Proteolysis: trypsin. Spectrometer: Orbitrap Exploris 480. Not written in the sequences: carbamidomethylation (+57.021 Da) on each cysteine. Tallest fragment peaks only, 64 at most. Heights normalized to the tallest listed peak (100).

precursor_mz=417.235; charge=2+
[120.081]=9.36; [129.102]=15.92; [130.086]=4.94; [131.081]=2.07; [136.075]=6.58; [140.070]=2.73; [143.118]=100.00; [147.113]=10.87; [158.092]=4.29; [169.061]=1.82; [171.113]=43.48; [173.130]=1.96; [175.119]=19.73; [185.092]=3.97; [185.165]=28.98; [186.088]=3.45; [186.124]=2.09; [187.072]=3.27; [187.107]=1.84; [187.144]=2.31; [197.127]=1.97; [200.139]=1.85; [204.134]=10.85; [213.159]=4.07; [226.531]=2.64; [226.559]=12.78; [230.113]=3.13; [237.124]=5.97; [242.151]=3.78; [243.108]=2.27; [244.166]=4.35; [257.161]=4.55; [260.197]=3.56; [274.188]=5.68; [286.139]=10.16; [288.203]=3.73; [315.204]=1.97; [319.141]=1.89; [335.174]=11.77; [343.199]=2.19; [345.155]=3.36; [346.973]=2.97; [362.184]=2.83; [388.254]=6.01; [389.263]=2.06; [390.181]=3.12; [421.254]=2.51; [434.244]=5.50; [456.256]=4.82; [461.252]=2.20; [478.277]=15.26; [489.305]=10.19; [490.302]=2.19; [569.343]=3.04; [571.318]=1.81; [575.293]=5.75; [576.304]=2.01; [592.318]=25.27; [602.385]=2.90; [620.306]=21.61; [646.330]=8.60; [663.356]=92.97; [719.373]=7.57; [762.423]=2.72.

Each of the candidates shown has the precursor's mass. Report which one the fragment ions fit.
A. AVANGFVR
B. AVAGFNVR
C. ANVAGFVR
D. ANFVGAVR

Choice A (AVANGFVR). The counts of b and y ions that match are 9 for A, 7 for B, 6 for C and 4 for D.

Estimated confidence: confident, 99%
Peaks accounted for: 143.118 (a2), 663.356 (y6), 171.113 (b2), 592.318 (y5), 175.119 (y1), 478.277 (y4), 120.081 (F immonium), 646.330 (y6-NH3), 575.293 (y5-NH3), 274.188 (y2), 257.161 (y2-NH3), 158.092 (y1-NH3), 242.151 (b3), 186.088 (AN internal), 762.423 (y7), 421.254 (y3), 243.108 (ANG internal), 461.252 (y4-NH3), 319.141 (NGF internal)